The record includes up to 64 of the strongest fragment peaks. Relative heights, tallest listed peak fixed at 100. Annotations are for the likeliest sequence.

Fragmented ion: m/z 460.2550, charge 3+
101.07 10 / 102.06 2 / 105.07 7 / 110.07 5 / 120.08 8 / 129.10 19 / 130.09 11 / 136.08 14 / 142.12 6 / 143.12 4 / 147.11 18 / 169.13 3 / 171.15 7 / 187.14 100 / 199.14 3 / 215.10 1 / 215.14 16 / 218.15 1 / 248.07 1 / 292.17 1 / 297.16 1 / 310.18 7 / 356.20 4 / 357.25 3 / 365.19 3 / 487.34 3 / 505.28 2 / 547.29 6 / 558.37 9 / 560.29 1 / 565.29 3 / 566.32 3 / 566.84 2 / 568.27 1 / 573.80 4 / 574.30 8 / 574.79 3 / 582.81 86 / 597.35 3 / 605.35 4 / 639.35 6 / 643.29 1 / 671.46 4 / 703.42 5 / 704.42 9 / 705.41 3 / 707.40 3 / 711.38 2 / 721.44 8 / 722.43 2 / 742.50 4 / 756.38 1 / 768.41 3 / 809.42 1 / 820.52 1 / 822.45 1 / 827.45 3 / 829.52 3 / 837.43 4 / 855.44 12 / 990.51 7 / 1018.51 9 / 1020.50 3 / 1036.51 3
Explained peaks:
147.11 y1
310.18 y2
568.27 y5
809.42 y7
547.29 y9^2+
582.81 y10^2+
639.35 y11^2+
215.14 b2
129.10 y1-H2O
130.09 y1-NH3
292.17 y2-H2O
573.80 y10-H2O^2+
574.30 y10-NH3^2+
187.14 a2
356.20 internal AQR
101.07 immonium Q
136.08 immonium Y
Ranking:
1. TIAQRIQNGSYK - 99%
PTMs: none; Theoretical neutral mass: 1377.7365 Da; Explained intensity: 64%; Cleavages seen: 7 of 11; Protein: Protein polybromo-1 (PBRM1, Q86U86); Residues: 232-243; Stretches of unproven order: Q4-R5, I6-Q7, N8-S10

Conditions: The sample originates from Homo sapiens. Sample details: strain: U2OS; treatment: hydroxyurea; time: 24 h; extract: His10-SUMO-2 conjugate purification (denaturing). Protease for the digest: trypsin. Fragmentation by HCD.